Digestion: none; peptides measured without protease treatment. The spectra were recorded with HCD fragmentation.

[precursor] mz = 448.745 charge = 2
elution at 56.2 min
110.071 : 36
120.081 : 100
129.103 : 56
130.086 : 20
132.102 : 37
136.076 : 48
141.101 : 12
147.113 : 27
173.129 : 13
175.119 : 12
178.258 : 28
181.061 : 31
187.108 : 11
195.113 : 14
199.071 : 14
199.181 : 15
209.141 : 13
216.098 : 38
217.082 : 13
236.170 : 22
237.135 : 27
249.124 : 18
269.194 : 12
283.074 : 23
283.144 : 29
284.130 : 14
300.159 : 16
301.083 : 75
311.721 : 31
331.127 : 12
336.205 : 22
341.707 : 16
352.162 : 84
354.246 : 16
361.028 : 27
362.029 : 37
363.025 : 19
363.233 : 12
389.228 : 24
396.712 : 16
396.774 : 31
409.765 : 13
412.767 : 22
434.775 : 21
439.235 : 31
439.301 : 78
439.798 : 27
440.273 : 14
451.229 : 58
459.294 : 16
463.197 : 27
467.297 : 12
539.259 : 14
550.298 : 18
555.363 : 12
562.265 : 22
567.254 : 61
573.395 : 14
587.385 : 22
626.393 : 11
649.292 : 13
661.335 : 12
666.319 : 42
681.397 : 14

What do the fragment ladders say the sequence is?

The 2+ precursor ion, m/z 448.745, has neutral mass 895.475 Da.

y ions read from the C-terminal end; the starting point is water plus a proton (19.018):
y1 132.102: +113.084 = L/I
y(n) 467.297: +335.195 = a gap of unknown composition
y(n) 681.397: +214.100 = a gap that may be D + V (this step gives no order)
Mass difference, last y ion to MH+: 215.09 = a gap that may be N + T, or Q + S (this step gives no order)

b series, reading in from the N-terminus, initial value a proton (1.007):
b2 216.098: +215.091 = a gap that may be N + T, or Q + S (this step gives no order)
b3 331.127: +115.029 = D
b5 567.254: +236.127 = a gap that may be H + V (this step gives no order)
b6 666.319: +99.065 = V
Gap between the last b ion and the whole peptide (MH+, less water): 212.15 = a gap that may be L/I + V (this step gives no order)

Given the precursor mass, the b ion at 331.127 and the y ion at 467.297 break bonds that are 99.07 apart: V
Given the precursor mass, the b ion at 567.254 and the y ion at 467.297 break bonds that are 137.06 apart: H
Given the precursor mass, the b ion at 666.319 and the y ion at 132.102 break bonds that are 99.07 apart: V

Partial sequence: {215.091}DVHVVL. L is written for L/I.

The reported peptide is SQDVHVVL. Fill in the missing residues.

The gap of 215.091 is SQ, calculated 215.091.
Its calculated mass is 895.476 Da, and the precursor gives 895.475.

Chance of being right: 99%
Annotated peaks: 110.07 = imm(H), 132.10 = y1, 199.07 = b2-NH3, 216.10 = b2, 284.13 = b5²⁺, 331.13 = b3, 396.71 = y7-NH3²⁺, 467.30 = y4, 539.26 = a5, 567.25 = b5, 649.29 = b6-NH3, 666.32 = b6, 681.40 = y6